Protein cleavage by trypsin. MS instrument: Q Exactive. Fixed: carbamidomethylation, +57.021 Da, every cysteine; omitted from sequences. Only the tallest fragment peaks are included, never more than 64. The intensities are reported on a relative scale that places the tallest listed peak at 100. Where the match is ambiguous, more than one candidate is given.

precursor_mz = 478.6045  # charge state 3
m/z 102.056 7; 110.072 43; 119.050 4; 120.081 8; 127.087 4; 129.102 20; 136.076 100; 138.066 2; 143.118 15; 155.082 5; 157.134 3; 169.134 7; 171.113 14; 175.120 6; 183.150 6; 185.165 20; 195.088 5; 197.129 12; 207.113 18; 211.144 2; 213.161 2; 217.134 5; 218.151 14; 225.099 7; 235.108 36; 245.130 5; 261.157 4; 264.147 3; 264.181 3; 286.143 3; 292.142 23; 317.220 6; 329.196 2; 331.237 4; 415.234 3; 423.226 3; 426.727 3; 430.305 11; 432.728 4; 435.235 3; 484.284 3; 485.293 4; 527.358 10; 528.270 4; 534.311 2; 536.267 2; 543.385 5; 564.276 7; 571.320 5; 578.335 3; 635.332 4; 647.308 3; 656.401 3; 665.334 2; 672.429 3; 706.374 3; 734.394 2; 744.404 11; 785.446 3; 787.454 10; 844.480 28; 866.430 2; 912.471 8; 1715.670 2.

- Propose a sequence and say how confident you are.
  SHPIETLEPVIAK [high]

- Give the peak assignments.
  imm. E (102.056) | imm. H (110.072) | y_1-H2O (129.102) | y_2 (218.151) | b_2 (225.099) | y_5²⁺ (264.181) | y_3 (331.237) | y_4 (430.305) | b_4 (435.235) | y_5 (527.358) | b_5 (564.276) | b_6-H2O (647.308) | y_6 (656.401) | b_6 (665.334)

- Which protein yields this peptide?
  Uncharacterized protein YeaC (yeaC, P94474), residues 193 to 205.

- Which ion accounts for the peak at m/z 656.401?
  m/z: 656.401 | Ion: y_6 | Description: the last 6 residues (EPVIAK), charge 1+

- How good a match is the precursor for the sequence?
  Referenced to the computed m/z of 478.6048, the error is -0.6 ppm.

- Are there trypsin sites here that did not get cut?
  None were missed.